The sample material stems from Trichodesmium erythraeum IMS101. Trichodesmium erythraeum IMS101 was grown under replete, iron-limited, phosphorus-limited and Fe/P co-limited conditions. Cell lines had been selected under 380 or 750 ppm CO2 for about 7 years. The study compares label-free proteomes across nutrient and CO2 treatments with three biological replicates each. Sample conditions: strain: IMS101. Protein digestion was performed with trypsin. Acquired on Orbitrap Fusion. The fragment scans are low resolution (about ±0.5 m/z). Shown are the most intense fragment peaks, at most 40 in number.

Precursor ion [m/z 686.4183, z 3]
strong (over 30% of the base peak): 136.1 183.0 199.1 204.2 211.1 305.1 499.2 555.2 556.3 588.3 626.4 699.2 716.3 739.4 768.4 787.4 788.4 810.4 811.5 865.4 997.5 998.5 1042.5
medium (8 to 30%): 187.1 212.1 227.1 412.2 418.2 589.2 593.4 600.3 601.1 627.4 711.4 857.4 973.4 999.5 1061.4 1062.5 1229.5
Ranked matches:
1. KLGITILAYSPLAQGLLTGK [almost certain]
Calculated mass: 2056.2296 Da; Matched intensity: 52%; Backbone bonds with an ion: 11 of 19; Source protein: Aldo/keto reductase (Tery_0458, Q119A8); Position in protein: 198-217; Organism: Trichodesmium erythraeum
Labelled peaks: imm. Y 136.1 | y2-NH3 187.1 | y2 204.2 | y3 305.1 | b4 412.2 | y4 418.2 | y10²⁺ 499.2 | y6 588.3 | y6 iso1 589.2 | b6 626.4 | b6 iso1 627.4 | a7 711.4 | y7 or y14²⁺ 716.3 | b7 739.4 | y8 787.4 | b8 810.4 | b8 iso1 811.5 | b9 973.4 | y10 997.5